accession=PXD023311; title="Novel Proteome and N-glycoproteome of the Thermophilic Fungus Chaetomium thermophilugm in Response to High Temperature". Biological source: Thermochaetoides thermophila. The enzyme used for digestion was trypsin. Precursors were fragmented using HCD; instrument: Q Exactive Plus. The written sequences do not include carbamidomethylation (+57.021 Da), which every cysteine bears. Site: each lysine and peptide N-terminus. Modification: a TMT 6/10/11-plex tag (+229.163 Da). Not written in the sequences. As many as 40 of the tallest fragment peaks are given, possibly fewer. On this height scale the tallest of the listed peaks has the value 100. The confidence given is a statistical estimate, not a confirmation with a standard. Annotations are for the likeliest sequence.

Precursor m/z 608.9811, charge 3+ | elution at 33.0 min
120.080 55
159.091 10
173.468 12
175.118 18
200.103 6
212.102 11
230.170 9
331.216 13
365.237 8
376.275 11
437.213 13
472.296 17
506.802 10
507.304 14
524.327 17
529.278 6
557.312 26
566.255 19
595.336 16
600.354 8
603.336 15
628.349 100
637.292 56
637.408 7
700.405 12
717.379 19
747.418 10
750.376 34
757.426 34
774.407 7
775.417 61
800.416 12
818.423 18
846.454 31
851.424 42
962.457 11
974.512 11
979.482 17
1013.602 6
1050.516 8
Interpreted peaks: 120.080 imm(F) | 175.118 y1 | 200.103 int. AQ | 230.170 whole tag | 331.216 b1 | 437.213 y3 | 557.312 b3 | 566.255 y4 | 600.354 a4 | 628.349 b4 | 637.292 y5 | 747.418 a5 | 750.376 y6 | 775.417 b5 | 846.454 b6 | 851.424 y7 | 962.457 y8-NH3 | 974.512 b7 | 979.482 y8 | 1050.516 y9
Assignment: TPEAFAQTLAEFDR (prob. 99%)
Modifications: only the fixed ones
Formula: C79[13C]4H126N19[15N]O26
Theoretical neutral mass: 1823.9257 Da
Error: -2.3 ppm
Intensity explained: 68%
Bond coverage: 11 of 13